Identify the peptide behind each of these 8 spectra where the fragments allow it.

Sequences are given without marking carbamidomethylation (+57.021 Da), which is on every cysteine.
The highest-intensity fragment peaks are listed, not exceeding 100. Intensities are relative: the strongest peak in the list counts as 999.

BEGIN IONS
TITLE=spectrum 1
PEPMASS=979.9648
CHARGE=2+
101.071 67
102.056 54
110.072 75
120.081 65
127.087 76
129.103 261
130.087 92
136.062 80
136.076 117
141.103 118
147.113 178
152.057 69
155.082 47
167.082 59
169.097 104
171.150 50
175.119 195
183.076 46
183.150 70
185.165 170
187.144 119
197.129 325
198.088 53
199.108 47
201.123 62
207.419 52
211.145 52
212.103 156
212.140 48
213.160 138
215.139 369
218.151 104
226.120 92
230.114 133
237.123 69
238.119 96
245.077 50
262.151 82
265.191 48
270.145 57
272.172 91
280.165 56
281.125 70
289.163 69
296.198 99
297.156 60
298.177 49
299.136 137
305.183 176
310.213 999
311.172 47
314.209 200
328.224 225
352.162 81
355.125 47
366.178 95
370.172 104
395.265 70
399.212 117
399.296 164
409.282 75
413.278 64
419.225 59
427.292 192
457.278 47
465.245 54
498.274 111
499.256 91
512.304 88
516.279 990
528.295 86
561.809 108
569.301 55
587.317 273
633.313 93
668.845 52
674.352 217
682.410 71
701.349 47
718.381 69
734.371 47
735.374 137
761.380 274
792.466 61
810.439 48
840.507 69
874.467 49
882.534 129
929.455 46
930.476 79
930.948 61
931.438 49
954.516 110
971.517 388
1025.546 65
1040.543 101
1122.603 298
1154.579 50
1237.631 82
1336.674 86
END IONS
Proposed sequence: LTLVVT(ph)NS(ph)PLSSAPNSAK
Estimated probability: 99%
Could also be: nothing close
PTMs: phosphorylation on T6 and phosphorylation on S8
Annotated peaks: 129.103 (y1-H2O+), 130.087 (y1-NH3+), 141.103 (int(AP-CO)), 147.113 (y1+), 169.097 (int(AP)), 183.150 (int(PL-CO)), 185.165 (int(LV-CO)), 187.144 (a2+), 197.129 (b2-H2O+), 201.123 (y2-NH3+), 211.145 (int(PL)), 212.103 (int(PN)), 213.160 (int(LV)), 215.139 (b2+), 218.151 (y2+), 280.165 (int(PLS-H2O)), 281.125 (int(PNS-H2O)), 296.198 (int(TLV-H2O)), 298.177 (int(PLS)), 299.136 (int(PNS)), 305.183 (y3+), 310.213 (b3-H2O+), 314.209 (int(TLV)), 328.224 (b3+), 370.172 (int(SAPN)), 399.296 (a4+), 409.282 (b4-H2O+), 413.278 (int(TLVV)), 419.225 (y4+), 427.292 (b4+), 499.256 (y5-NH3+), 516.279 (y5+), 569.301 (y6-H2O+), 587.317 (y6+), 674.352 (y7+), 761.380 (y8+), 874.467 (y9+), 971.517 (y10+), 1040.543 (y11-H3PO4+), 1154.579 (y12-H3PO4+)

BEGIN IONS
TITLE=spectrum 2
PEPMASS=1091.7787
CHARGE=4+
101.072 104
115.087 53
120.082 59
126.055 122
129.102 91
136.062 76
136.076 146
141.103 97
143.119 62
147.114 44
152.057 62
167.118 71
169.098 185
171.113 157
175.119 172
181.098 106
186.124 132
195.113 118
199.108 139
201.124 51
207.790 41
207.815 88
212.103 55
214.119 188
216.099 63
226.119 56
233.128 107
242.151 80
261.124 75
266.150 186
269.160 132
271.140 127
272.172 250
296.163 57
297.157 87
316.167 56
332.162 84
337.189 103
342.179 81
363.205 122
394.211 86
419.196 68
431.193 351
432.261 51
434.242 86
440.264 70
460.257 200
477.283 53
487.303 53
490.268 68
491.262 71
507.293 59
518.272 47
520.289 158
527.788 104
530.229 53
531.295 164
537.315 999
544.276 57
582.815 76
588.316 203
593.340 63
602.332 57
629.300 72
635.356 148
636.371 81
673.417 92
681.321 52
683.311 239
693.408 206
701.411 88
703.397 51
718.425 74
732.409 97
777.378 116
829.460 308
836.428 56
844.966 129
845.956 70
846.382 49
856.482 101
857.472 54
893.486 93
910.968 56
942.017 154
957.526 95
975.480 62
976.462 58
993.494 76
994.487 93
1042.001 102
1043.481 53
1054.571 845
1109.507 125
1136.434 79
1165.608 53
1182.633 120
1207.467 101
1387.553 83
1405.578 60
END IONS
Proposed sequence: unidentified

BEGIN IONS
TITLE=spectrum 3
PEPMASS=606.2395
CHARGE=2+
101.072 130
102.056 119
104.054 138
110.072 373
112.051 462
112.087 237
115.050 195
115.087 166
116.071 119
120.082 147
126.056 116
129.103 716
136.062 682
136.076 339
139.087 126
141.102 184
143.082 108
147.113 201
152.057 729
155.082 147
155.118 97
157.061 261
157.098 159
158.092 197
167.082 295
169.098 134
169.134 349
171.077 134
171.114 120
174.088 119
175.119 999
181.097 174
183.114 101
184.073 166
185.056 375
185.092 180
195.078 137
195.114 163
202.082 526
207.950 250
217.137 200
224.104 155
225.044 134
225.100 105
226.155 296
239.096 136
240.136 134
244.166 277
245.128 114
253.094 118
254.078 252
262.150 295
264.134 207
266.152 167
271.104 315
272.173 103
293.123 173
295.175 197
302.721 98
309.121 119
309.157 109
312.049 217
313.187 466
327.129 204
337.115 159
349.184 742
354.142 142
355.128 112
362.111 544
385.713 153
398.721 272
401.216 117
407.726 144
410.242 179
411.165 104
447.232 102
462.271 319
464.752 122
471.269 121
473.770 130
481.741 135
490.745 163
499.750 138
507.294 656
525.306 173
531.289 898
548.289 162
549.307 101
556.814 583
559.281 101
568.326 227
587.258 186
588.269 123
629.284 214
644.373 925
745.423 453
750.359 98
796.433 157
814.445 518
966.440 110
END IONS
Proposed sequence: SNS(ph)TLS(ph)LSSR
Estimated probability: 90%
Could also be: S(ph)NSTLS(ph)LSSR (confidence 5%)
PTMs: phosphorylation on S3 and phosphorylation on S6
Annotated peaks, taking the likeliest candidate: 112.087 (R-NH3 immonium), 158.092 (y1-NH3+), 174.088 (a2+), 175.119 (y1+), 184.073 (b2-H2O+), 185.056 (b2-NH3+), 202.082 (b2+), 245.128 (y2-NH3+), 262.150 (y2+), 266.152 (y5-H3PO4++), 271.104 (b3-H3PO4+), 349.184 (y3+), 462.271 (y4+), 531.289 (y5-H3PO4+), 644.373 (y6-H3PO4+), 745.423 (y7-H3PO4+)

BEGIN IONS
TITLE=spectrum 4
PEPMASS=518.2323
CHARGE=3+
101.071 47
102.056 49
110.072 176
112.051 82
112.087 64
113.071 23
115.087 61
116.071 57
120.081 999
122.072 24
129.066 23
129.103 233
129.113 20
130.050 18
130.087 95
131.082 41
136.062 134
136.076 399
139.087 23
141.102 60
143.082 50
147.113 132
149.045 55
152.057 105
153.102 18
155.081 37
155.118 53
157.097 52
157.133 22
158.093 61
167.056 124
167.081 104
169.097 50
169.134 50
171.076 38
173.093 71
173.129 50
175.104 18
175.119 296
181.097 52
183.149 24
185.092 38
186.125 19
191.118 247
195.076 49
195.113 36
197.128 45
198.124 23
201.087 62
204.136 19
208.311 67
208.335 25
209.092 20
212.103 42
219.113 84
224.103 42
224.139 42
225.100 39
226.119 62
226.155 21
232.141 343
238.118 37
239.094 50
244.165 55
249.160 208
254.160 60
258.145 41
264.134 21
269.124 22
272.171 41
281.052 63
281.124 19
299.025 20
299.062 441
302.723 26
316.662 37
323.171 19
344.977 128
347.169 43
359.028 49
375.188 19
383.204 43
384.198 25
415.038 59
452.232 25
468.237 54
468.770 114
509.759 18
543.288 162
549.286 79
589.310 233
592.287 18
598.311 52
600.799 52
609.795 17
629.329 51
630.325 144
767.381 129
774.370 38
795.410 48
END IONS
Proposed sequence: FAEATS(ph)VHSPVDGR
Estimated probability: 80%
Could also be: FAEAT(ph)SVHSPVDGR (confidence 15%)
Annotated peaks, taking the likeliest candidate: 102.056 (E immonium), 110.072 (H immonium), 112.087 (R-NH3 immonium), 120.081 (F immonium), 129.113 (R immonium), 158.093 (y1-NH3+), 175.119 (y1+), 191.118 (a2+), 219.113 (b2+), 232.141 (y2+), 347.169 (y3+), 375.188 (y7-H2O++), 384.198 (y7++), 468.237 (y9-H3PO4++), 543.288 (y5+), 630.325 (y6+), 767.381 (y7+)

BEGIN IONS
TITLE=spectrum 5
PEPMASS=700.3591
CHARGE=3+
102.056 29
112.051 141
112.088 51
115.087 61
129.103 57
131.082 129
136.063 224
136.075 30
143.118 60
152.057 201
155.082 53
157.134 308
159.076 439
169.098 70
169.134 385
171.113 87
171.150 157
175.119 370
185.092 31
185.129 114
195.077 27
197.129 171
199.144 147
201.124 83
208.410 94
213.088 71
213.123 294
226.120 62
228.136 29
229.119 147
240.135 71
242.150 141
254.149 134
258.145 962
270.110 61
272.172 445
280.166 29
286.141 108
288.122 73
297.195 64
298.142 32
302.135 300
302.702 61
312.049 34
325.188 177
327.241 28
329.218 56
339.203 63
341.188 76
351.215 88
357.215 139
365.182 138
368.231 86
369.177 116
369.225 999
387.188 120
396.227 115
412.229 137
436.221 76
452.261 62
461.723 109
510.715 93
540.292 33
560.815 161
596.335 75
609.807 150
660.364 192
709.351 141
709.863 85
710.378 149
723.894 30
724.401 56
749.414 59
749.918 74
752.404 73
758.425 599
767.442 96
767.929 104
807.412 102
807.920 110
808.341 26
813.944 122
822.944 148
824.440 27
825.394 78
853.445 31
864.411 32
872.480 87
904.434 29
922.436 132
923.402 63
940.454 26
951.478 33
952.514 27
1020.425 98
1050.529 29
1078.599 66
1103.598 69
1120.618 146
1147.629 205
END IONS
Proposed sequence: SAVVEPVGAAPAVSSART(ph)PPR
Estimated probability: 90%
Could also be: nothing close
PTMs: phosphorylation on T18
Annotated peaks: 102.056 (E immonium), 112.088 (R-NH3 immonium), 131.082 (a2+), 143.118 (int(AV-CO)), 159.076 (b2+), 169.098 (int(AP)), 169.134 (int(PV-CO)), 171.113 (int(AV)), 171.150 (int(VV-CO)), 175.119 (y1+), 197.129 (int(PV)), 199.144 (int(VV)), 201.124 (int(VE-CO)), 228.136 (int(VGA)), 229.119 (int(VE)), 240.135 (b3-H2O+), 254.149 (int(PVG)), 258.145 (b3+), 272.172 (y2+), 325.188 (int(PVGA)), 329.218 (a4+), 339.203 (b4-H2O+), 351.215 (y3-H2O+), 357.215 (b4+), 369.225 (y3+), 396.227 (int(PVGAA)), 452.261 (y4-H3PO4+), 560.815 (y11-H3PO4++), 596.335 (y12-H3PO4++), 609.807 (y11++), 660.364 (y14-H3PO4++), 709.351 (y14++), 709.863 (y14++ isotope), 758.425 (y16-H3PO4++), 807.412 (y16++), 807.920 (y16++ isotope), 822.944 (y17-H3PO4++), 864.411 (y7+), 872.480 (y18-H3PO4++), 1120.618 (y11-H3PO4+)

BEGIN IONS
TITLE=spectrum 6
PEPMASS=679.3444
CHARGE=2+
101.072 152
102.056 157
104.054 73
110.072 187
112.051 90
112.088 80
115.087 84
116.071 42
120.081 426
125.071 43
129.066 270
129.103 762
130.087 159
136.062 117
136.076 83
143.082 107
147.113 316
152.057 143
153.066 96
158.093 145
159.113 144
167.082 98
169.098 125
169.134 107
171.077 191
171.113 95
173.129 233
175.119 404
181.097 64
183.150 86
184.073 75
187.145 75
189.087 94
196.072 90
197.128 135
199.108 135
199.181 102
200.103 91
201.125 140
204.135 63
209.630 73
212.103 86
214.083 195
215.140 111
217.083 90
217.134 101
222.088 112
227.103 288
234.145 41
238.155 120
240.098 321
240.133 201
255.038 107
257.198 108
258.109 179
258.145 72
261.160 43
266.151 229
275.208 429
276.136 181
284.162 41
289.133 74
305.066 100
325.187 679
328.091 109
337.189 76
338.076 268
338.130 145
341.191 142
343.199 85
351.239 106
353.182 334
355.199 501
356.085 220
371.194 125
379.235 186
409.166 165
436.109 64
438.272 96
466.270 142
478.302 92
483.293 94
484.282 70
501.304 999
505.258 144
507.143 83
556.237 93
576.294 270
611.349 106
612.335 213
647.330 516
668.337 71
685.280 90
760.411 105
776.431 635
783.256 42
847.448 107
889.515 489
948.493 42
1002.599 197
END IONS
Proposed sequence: S(ph)STLIFQPEKK
Estimated probability: 50%
Could also be: SS(ph)TLIFQPEKK (confidence 45%); SST(ph)LIFQPEKK (confidence 5%)
Annotated peaks, taking the likeliest candidate: 101.072 (Q immonium), 102.056 (E immonium), 120.081 (F immonium), 129.103 (y1-H2O+), 130.087 (y1-NH3+), 147.113 (y1+), 255.038 (b2+), 257.198 (y2-H2O+), 258.109 (b3-H3PO4+), 275.208 (y2+), 328.091 (a3+), 337.189 (int(PEK-H2O)), 338.076 (b3-H2O+), 355.199 (int(PEK)), 356.085 (b3+), 371.194 (b4-H3PO4+), 483.293 (y4-H2O+), 484.282 (b5-H3PO4+), 501.304 (y4+), 611.349 (y5-H2O+), 612.335 (y5-NH3+), 776.431 (y6+), 889.515 (y7+), 1002.599 (y8+)

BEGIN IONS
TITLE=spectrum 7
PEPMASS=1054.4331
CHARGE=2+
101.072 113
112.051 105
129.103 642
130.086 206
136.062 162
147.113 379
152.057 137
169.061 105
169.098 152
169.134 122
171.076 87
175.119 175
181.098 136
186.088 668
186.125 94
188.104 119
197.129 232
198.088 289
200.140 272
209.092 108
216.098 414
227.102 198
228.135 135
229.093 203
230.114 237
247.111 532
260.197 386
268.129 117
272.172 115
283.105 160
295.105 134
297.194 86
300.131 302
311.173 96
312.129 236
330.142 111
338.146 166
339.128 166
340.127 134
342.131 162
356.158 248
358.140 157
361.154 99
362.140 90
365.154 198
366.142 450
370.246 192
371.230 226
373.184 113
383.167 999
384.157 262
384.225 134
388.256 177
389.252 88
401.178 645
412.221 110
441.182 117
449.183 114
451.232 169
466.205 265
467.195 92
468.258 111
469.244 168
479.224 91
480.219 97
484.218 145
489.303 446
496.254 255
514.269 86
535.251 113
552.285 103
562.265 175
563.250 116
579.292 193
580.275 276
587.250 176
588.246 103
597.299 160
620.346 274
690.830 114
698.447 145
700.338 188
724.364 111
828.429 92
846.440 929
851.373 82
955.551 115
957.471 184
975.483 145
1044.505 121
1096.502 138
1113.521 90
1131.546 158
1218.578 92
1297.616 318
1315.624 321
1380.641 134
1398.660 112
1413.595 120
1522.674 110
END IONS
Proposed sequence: ANNTIT(ph)PSSS(ph)EPEMTQIK
Estimated probability: 75%
Could also be: ANNTIT(ph)PSS(ph)SEPEMTQIK (confidence 15%); ANNTIT(ph)PS(ph)SSEPEMTQIK (confidence 5%)
Annotated peaks, taking the likeliest candidate: 101.072 (Q immonium), 129.103 (y1-H2O+), 130.086 (y1-NH3+), 147.113 (y1+), 169.061 (b2-NH3+), 186.088 (b2+), 260.197 (y2+), 283.105 (b3-NH3+), 300.131 (b3+), 312.129 (int(NNT-H2O)), 330.142 (int(NNT)), 340.127 (int(PEM-H2O)), 358.140 (int(PEM)), 361.154 (int(MTQ)), 362.140 (int(EMT)), 370.246 (y3-H2O+), 371.230 (y3-NH3+), 373.184 (a4+), 383.167 (b4-H2O+), 388.256 (y3+), 401.178 (b4+), 489.303 (y4+), 496.254 (b5-H2O+), 587.250 (int(PEMTQ)), 588.246 (int(PEMTQ) isotope), 597.299 (b6-H3PO4+), 620.346 (y5+), 700.338 (int(PEMTQI)), 828.429 (y7-H2O+), 846.440 (y7+), 957.471 (y8-H2O+), 975.483 (y8+), 1044.505 (y9-H3PO4+), 1131.546 (y10-H3PO4+), 1218.578 (y11-H3PO4+), 1315.624 (y12-H3PO4+), 1413.595 (y12+)

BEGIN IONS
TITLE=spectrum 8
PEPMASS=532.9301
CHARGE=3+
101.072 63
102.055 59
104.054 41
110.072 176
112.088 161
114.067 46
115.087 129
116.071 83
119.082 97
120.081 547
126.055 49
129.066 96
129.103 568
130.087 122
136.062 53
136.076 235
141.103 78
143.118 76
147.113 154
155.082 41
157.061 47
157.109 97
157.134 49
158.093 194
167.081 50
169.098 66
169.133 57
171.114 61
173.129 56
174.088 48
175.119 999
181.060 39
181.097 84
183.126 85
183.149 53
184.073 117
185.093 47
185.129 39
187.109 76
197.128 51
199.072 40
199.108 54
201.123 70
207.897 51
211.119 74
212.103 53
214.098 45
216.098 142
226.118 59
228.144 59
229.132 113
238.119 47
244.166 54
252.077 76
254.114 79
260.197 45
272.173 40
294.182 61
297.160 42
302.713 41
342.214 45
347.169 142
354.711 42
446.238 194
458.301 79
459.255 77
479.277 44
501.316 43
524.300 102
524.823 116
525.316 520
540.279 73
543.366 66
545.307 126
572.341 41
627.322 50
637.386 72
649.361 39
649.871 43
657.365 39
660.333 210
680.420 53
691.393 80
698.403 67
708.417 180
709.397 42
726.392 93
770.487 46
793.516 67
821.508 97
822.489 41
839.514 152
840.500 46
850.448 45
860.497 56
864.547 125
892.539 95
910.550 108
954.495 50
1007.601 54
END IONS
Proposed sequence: NSSRLS(ph)VIDVVGDR
Estimated probability: 60%
Could also be: NSS(ph)RLSVIDVVGDR (confidence 20%); NS(ph)SRLSVIDVVGDR (confidence 15%)
Annotated peaks, taking the likeliest candidate: 112.088 (R-NH3 immonium), 157.109 (y1-H2O+), 158.093 (y1-NH3+), 174.088 (y3++), 175.119 (y1+), 184.073 (b2-H2O+), 347.169 (y3+), 446.238 (y4+), 545.307 (y5+), 627.322 (b6-H3PO4+), 649.361 (y12-H3PO4++), 649.871 (y12-H3PO4++ isotope), 660.333 (y6+), 726.392 (b7-H3PO4+), 954.495 (b9-H3PO4+)

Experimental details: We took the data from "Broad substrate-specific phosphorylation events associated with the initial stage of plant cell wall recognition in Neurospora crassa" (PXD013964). Sample organism: Neurospora crassa. The study asks how Neurospora crassa changes protein phosphorylation in the first minutes after sensing plant cell wall-related sugars. Sucrose-grown wild-type mycelium was starved briefly, then shifted for 2 min to D-galacturonic acid plus L-rhamnose, D-glucose, D-xylose, cellobiose or glucomannodextrins, or kept for 1 h without carbon, with 4 biological replicates. Global proteome and IMAC-enriched phosphoproteome were measured label-free. MS used: Q Exactive.